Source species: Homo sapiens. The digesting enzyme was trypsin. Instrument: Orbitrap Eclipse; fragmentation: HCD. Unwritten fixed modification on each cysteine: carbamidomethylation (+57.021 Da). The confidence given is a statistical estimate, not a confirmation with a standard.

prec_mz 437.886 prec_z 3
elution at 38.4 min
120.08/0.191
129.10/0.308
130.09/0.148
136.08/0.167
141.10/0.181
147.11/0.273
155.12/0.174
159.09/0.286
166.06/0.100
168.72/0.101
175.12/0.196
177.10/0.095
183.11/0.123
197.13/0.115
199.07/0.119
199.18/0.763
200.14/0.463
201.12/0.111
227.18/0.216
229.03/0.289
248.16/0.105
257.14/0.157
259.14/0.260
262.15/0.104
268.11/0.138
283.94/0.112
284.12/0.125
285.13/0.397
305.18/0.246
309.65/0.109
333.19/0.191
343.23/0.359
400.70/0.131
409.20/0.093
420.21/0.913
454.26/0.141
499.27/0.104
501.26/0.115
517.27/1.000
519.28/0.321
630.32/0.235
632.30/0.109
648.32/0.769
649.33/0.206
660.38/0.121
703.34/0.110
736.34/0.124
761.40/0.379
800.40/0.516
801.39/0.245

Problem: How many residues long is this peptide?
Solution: 12 residues in total.

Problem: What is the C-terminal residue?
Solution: Arginine, i.e. R.

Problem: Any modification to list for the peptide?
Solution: Modifications to report: none.

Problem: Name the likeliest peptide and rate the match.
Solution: NLFHPADPSASR
Chance of being right: 99%
Other possibilities: nothing close

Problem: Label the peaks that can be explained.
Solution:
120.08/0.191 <immonium F>
129.10/0.308 <?>
130.09/0.148 <?>
136.08/0.167 <?>
141.10/0.181 <?>
147.11/0.273 <?>
155.12/0.174 <?>
159.09/0.286 <?>
166.06/0.100 <?>
168.72/0.101 <?>
175.12/0.196 <y1>
177.10/0.095 <?>
183.11/0.123 <?>
197.13/0.115 <?>
199.07/0.119 <?>
199.18/0.763 <?>
200.14/0.463 <a2>
201.12/0.111 <?>
227.18/0.216 <?>
229.03/0.289 <?>
248.16/0.105 <?>
257.14/0.157 <?>
259.14/0.260 <y5²⁺>
262.15/0.104 <y2>
268.11/0.138 <?>
283.94/0.112 <?>
284.12/0.125 <int(PAD)>
285.13/0.397 <?>
305.18/0.246 <?>
309.65/0.109 <?>
333.19/0.191 <y3>
343.23/0.359 <?>
400.70/0.131 <y8²⁺>
409.20/0.093 <?>
420.21/0.913 <y4>
454.26/0.141 <?>
499.27/0.104 <y5-H2O>
501.26/0.115 <?>
517.27/1.000 <y5>
519.28/0.321 <?>
630.32/0.235 <?>
632.30/0.109 <y6>
648.32/0.769 <?>
649.33/0.206 <?>
660.38/0.121 <?>
703.34/0.110 <y7>
736.34/0.124 <?>
761.40/0.379 <?>
800.40/0.516 <?>
801.39/0.245 <?>

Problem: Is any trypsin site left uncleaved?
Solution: No, none.

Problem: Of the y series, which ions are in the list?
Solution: y1, y2, y3, y4, y5, y6, y7 and y8.